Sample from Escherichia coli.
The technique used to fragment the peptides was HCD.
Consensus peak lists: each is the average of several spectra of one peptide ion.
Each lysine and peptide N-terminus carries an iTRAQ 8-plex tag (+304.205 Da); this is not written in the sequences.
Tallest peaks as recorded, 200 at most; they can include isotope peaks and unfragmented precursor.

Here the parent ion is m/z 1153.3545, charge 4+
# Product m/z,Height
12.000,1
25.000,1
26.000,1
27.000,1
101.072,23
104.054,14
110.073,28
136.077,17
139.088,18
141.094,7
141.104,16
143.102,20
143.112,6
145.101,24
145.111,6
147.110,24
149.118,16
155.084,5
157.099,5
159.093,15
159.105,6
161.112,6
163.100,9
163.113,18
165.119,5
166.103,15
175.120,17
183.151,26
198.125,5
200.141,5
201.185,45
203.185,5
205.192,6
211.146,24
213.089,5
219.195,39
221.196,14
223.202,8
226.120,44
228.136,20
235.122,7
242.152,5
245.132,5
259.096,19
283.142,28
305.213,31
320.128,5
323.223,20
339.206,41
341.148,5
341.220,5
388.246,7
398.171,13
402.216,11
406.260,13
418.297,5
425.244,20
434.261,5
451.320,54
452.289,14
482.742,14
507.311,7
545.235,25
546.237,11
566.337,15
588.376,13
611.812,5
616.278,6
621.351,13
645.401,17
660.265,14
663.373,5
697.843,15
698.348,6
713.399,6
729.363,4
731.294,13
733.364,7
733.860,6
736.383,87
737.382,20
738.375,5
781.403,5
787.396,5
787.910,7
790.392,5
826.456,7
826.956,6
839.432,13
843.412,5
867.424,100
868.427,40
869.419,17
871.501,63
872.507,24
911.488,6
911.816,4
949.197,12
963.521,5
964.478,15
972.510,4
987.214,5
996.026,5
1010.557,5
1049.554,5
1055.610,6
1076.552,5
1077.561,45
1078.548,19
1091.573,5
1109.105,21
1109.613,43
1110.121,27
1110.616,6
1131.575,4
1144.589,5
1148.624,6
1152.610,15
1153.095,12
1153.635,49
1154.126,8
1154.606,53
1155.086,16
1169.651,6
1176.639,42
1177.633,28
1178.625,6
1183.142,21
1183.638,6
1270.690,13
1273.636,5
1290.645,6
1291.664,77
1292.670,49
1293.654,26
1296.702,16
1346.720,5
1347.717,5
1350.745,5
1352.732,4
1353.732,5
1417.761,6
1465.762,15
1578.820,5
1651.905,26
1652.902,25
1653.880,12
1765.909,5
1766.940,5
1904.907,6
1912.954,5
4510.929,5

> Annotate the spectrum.
y1: 451.320
y2: 588.376
y3: 645.401
y5: 871.501
y7: 1055.610
y8: 1169.651
y9: 1270.690
y10: 1417.761
y12: 1651.905
y12²⁺: 826.456
y13: 1765.909
y17²⁺: 1109.105
y21²⁺: 1352.732
b1: 406.260
b2: 507.311
b3: 621.351
b4: 736.383
b5: 867.424
b6: 964.478
b7: 1077.561
b8: 1176.639
b9: 1291.664
b9-H2O: 1273.636
a5: 839.432
a7: 1049.554
a8: 1148.624
internal PQG: 283.142
internal GFD: 320.128
internal PLQ: 339.206
internal DPQ: 341.148
internal LNL: 341.220
internal DPQG: 398.171
internal PIVD: 425.244
internal PLQI: 452.289
internal PQGFD: 545.235
internal PLQIN: 566.337
internal PQGFDA: 616.278
immonium Q: 101.072
immonium M: 104.054
immonium H: 110.073
whole tag: 305.213
internal PQGFD isotope: 546.237
b4 isotope: 737.382
b4 2nd isotope: 738.375
y12²⁺ isotope: 826.956
b5 isotope: 868.427
b5 2nd isotope: 869.419
y5 isotope: 872.507
b7 isotope: 1078.548
y17²⁺ isotope: 1109.613
y17²⁺ 2nd isotope: 1110.121
y17²⁺ 3rd isotope: 1110.616
b8 isotope: 1177.633
b8 2nd isotope: 1178.625
b9 isotope: 1292.670
b9 2nd isotope: 1293.654
y12 isotope: 1652.902
y12 2nd isotope: 1653.880
y13 isotope: 1766.940

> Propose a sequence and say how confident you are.
TTNDMPIVDPQGFDALNLFPLQINPHFTNALPEGHK (0.99)

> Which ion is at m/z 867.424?
m/z 867.424 corresponds to b5, i.e. the first 5 residues (TTNDM), charge 1+.